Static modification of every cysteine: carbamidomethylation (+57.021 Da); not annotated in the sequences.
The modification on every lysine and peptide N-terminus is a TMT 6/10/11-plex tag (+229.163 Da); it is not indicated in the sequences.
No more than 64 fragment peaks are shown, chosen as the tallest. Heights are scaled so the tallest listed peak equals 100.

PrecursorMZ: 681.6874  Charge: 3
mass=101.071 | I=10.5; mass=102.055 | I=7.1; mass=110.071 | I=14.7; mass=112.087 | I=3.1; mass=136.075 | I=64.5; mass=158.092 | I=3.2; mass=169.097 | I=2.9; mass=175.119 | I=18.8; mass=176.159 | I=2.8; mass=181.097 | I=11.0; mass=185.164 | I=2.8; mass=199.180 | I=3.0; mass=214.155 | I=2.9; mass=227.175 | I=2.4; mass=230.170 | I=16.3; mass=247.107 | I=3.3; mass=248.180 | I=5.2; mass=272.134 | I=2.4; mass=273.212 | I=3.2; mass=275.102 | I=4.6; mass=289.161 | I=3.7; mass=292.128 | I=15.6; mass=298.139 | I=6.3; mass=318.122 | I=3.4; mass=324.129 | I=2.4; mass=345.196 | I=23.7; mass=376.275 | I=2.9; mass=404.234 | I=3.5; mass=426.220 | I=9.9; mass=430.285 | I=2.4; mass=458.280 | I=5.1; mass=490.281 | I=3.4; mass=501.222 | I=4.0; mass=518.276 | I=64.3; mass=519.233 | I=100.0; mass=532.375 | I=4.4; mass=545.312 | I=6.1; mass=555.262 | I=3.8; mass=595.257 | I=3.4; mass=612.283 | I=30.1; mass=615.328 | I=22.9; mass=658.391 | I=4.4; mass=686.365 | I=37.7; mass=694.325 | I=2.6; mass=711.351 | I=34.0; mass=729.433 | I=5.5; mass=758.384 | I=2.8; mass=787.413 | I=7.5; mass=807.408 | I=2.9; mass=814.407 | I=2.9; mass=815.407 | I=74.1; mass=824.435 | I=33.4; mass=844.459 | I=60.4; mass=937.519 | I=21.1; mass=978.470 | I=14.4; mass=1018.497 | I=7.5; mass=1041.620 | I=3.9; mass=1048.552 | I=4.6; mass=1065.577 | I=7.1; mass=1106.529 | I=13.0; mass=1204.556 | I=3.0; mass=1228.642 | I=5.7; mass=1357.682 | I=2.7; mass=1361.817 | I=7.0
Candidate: SSNPAQ[Deamidated]YQIIVGEHNR
Probability: 99%
Mods: deamidation on Q6 | Chemical formula: C85[13C]4H140N25[15N]O29 | Theoretical neutral mass: 2042.0384 Da | Backbone bonds with an ion: 14 of 15 | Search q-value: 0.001 | Stretches of unproven order: S1-S2
Labelled peaks:
mass=101.071 | I=10.5 | ann=Imm-Q; mass=102.055 | I=7.1 | ann=Imm-E; mass=110.071 | I=14.7 | ann=Imm-H; mass=112.087 | I=3.1 | ann=Imm-R-NH3; mass=136.075 | I=64.5 | ann=Imm-Y; mass=158.092 | I=3.2 | ann=y1-NH3; mass=169.097 | I=2.9 | ann=internal PA; mass=175.119 | I=18.8 | ann=y1; mass=176.159 | I=2.8 | ann=unknown; mass=181.097 | I=11.0 | ann=unknown; mass=185.164 | I=2.8 | ann=unknown; mass=199.180 | I=3.0 | ann=internal II-CO; mass=214.155 | I=2.9 | ann=unknown; mass=227.175 | I=2.4 | ann=internal II; mass=230.170 | I=16.3 | ann=whole tag; mass=247.107 | I=3.3 | ann=unknown; mass=248.180 | I=5.2 | ann=unknown; mass=272.134 | I=2.4 | ann=y2-NH3; mass=273.212 | I=3.2 | ann=unknown; mass=275.102 | I=4.6 | ann=unknown; mass=289.161 | I=3.7 | ann=y2; mass=292.128 | I=15.6 | ann=internal YQ; mass=298.139 | I=6.3 | ann=internal PAQ[Deamidated]; mass=318.122 | I=3.4 | ann=unknown; mass=324.129 | I=2.4 | ann=internal GEH; mass=345.196 | I=23.7 | ann=unknown; mass=376.275 | I=2.9 | ann=unknown; mass=404.234 | I=3.5 | ann=b2; mass=426.220 | I=9.9 | ann=y3; mass=430.285 | I=2.4 | ann=unknown; mass=458.280 | I=5.1 | ann=unknown; mass=490.281 | I=3.4 | ann=a3; mass=501.222 | I=4.0 | ann=unknown; mass=518.276 | I=64.3 | ann=b3; mass=519.233 | I=100.0 | ann=unknown; mass=532.375 | I=4.4 | ann=unknown; mass=545.312 | I=6.1 | ann=unknown; mass=555.262 | I=3.8 | ann=y4; mass=595.257 | I=3.4 | ann=y5-NH3; mass=612.283 | I=30.1 | ann=y5; mass=615.328 | I=22.9 | ann=b4; mass=658.391 | I=4.4 | ann=unknown; mass=686.365 | I=37.7 | ann=b5; mass=694.325 | I=2.6 | ann=y6-NH3; mass=711.351 | I=34.0 | ann=y6; mass=729.433 | I=5.5 | ann=unknown; mass=758.384 | I=2.8 | ann=unknown; mass=787.413 | I=7.5 | ann=a6; mass=807.408 | I=2.9 | ann=y7-NH3; mass=814.407 | I=2.9 | ann=unknown; mass=815.407 | I=74.1 | ann=b6; mass=824.435 | I=33.4 | ann=y7; mass=844.459 | I=60.4 | ann=unknown; mass=937.519 | I=21.1 | ann=y8; mass=978.470 | I=14.4 | ann=b7; mass=1018.497 | I=7.5 | ann=unknown; mass=1041.620 | I=3.9 | ann=unknown; mass=1048.552 | I=4.6 | ann=y9-NH3; mass=1065.577 | I=7.1 | ann=y9; mass=1106.529 | I=13.0 | ann=b8; mass=1204.556 | I=3.0 | ann=unknown; mass=1228.642 | I=5.7 | ann=y10; mass=1357.682 | I=2.7 | ann=y11; mass=1361.817 | I=7.0 | ann=unknown

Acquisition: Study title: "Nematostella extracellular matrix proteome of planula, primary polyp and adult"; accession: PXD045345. Sample origin: Nematostella vectensis. Sample details: material: decellularized mesoglea (extracellular matrix). Protease for the digest: trypsin. The instrument used was Q Exactive.